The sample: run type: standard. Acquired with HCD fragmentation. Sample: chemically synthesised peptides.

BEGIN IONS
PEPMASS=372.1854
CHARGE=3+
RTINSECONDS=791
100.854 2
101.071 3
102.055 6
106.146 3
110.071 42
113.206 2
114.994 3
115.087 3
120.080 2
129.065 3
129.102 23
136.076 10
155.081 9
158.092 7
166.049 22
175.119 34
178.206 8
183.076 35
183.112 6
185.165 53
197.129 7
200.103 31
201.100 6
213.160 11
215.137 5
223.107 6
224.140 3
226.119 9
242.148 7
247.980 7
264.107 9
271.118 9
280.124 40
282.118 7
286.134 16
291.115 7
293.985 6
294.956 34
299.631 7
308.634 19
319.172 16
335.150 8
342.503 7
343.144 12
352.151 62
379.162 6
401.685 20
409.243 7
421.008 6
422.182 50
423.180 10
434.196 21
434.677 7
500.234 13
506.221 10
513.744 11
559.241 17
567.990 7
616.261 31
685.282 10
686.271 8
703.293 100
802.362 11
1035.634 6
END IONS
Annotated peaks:
- 101.071: imm. Q
- 110.071: imm. H
- 158.092: y(1)-NH3
- 175.119: y(1)
- 183.076: b(2)-NH3
- 185.165: int. LV-CO
- 200.103: b(2)
- 213.160: int. LV
- 242.148: int. QL
- 264.107: int. SGH-H2O
- 271.118: y(4)-H2O++
- 280.124: y(4)++
- 282.118: int. SGH
- 299.631: y(5)-H2O++
- 308.634: y(5)++
- 335.150: y(2)
- 343.144: y(6)-H2O++
- 352.151: y(6)++
- 401.685: y(7)++
- 422.182: y(3)
- 513.744: y(9)-NH3++
- 559.241: y(4)
- 616.261: y(5)
- 685.282: y(6)-H2O
- 686.271: y(6)-NH3
- 703.293: y(6)
- 802.362: y(7)
Interpretation: AQLVSGHSC(+57.02)R
Assignment confidence: 0.99
Could also be: -
Elemental formula: C44H75N17O15S; Theoretical neutral mass: 1113.5349 Da; Precursor error: -0.5 ppm; Explained intensity: 67%; Bonds covered: 8 of 9